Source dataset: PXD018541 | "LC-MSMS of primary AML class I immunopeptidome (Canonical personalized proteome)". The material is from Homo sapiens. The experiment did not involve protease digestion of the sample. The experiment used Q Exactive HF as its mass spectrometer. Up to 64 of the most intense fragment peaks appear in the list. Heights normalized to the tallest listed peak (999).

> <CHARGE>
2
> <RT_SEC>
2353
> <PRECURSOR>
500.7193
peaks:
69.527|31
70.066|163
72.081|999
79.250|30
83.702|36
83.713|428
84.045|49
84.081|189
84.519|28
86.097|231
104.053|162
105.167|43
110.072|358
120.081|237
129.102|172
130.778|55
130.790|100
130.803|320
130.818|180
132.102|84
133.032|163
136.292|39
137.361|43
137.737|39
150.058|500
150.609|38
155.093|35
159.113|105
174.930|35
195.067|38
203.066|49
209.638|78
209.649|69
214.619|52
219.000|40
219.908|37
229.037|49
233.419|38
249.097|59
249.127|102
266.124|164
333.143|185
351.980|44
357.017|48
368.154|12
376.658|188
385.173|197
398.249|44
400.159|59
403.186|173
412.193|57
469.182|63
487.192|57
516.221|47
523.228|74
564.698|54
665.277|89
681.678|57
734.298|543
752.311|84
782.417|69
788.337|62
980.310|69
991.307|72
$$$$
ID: HQHFDSVM
ID confidence: 0.98
Modified residues: none
Elemental formula: C43H61N13O13S
Mass error: +0.8 ppm
Bond coverage: 5 of 7
Organism: Homo sapiens
Residues the ladder does not order: H1-Q2, F4-D5
Fragment matches: 72.081 (V immonium), 84.045 (Q-NH3 immonium), 104.053 (M immonium), 110.072 (H immonium), 120.081 (F immonium), 150.058 (y1), 203.066 (internal DS), 249.097 (b2-NH3), 249.127 (y2), 266.124 (b2), 333.143 (b5^2), 376.658 (b6^2), 385.173 (b3-H2O), 400.159 (internal HFD), 403.186 (b3), 487.192 (internal HFDS), 665.277 (b5), 734.298 (b6-H2O), 752.311 (b6)